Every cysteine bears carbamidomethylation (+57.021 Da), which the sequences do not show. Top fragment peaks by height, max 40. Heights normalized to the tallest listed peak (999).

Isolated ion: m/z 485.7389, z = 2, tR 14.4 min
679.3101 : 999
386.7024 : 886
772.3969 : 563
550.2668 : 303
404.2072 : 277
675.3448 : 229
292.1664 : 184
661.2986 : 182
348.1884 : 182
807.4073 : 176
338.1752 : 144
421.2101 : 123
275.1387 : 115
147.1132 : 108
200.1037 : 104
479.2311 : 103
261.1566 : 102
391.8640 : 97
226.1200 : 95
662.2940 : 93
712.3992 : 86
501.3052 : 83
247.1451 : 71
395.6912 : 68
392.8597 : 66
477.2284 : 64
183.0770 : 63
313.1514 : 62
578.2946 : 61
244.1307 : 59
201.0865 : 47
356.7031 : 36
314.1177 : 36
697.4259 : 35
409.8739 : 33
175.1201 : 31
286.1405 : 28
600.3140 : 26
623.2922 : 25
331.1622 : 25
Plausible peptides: {"YKEAMSNK": 0.99}
PTMs: none; Chemical formula: C41H67N11O14S; Calculated mass: 969.4590 Da; Precursor error: +4.4 ppm; Observed mass: 969.463 Da; Residues the ladder does not order: none
Fragment annotation:
y1	147.11
EA-H2O internal	183.08
EA internal	201.09
y2-NH3	244.13
y2	261.16
b2-NH3	275.14
b2	292.17
y3-NH3	331.16
y3	348.19
y7-NH3 2+	395.69
y7 2+	404.21
b3	421.21
prec-NH3 2+	477.23
y4	479.23
y5	550.27
b5	623.29
y6-H2O	661.30
y6	679.31
y7	807.41

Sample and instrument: Organism: Homo sapiens. Sample details: strain: HEK293T; material: virus-like particles; genotype: GAG-unrelated bait (control). Fragment ions were generated by HCD.